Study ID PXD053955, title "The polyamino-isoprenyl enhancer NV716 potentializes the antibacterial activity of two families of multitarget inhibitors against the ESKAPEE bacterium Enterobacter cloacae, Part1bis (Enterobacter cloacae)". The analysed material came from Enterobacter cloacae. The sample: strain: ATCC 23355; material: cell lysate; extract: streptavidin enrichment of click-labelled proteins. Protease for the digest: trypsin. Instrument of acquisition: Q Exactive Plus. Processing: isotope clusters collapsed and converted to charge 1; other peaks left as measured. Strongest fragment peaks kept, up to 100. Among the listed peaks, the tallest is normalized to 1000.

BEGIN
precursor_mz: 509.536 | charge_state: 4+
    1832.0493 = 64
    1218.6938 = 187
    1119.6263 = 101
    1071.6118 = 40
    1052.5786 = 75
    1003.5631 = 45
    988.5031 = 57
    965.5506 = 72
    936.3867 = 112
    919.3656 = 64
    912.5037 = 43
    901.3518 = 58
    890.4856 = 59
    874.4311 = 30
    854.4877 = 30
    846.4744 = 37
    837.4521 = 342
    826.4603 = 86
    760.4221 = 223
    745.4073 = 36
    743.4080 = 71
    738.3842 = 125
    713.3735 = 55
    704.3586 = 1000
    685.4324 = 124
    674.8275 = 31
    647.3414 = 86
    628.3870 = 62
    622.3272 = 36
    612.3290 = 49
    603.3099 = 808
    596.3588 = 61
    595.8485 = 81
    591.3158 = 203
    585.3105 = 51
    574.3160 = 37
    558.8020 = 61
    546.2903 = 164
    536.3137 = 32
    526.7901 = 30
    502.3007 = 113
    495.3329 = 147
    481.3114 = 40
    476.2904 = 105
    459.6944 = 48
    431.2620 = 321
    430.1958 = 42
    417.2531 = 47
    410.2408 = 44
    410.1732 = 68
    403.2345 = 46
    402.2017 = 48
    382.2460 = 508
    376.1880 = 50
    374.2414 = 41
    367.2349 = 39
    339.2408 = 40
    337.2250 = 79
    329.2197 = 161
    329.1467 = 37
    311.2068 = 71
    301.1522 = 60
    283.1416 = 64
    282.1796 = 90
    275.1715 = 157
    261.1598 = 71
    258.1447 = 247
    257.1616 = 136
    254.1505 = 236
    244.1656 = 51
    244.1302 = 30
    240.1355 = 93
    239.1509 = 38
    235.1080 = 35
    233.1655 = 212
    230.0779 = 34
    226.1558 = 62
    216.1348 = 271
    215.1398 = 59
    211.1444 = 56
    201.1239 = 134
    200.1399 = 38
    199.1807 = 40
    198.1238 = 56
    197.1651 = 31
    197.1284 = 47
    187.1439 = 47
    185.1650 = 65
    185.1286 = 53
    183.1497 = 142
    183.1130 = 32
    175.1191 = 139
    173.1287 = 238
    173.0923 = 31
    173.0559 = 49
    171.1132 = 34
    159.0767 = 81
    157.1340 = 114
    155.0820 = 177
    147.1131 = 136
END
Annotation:
147.1131 → y1
275.1715 → y2
374.2414 → y3
431.2620 → y4
546.2903 → y5
603.3099 → y6
704.3586 → y7
216.1348 → b2
329.2197 → b3
476.2904 → b4
591.3158 → b5
738.3842 → b6
837.4521 → b7
965.5506 → b8
1119.6263 → b10
1218.6938 → b11
257.1616 → y2-H2O
258.1447 → y2-NH3
1052.5786 → y11-H2O
526.7901 → y11-H2O++
198.1238 → b2-H2O
311.2068 → b3-H2O
155.0820 → internal PG
159.0767 → internal TG
173.0559 → internal GD
187.1439 → internal IT-CO
197.1284 → internal IT-H2O
215.1398 → internal IT
226.1558 → internal KP
230.0779 → internal GDG
233.1655 → internal IF-CO
254.1505 → internal PGV
261.1598 → internal IF
329.1467 → internal GDGV
367.2349 → internal PGVI
376.1880 → internal IFD
382.2460 → internal VKPG
410.1732 → internal FDF
Interpretation: SKIFDFVKPGVITGDGVQK [firm, 99%]
Backbone bonds with an ion: 16 of 18
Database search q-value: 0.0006
Source protein: Fructose-bisphosphate aldolase (fbaA, A0A7H8UE47)
Taxon: Enterobacter cloacae
Precursor neutral mass: 2034.115 Da
Residues whose order the peaks leave open: S1-K2, P9-G10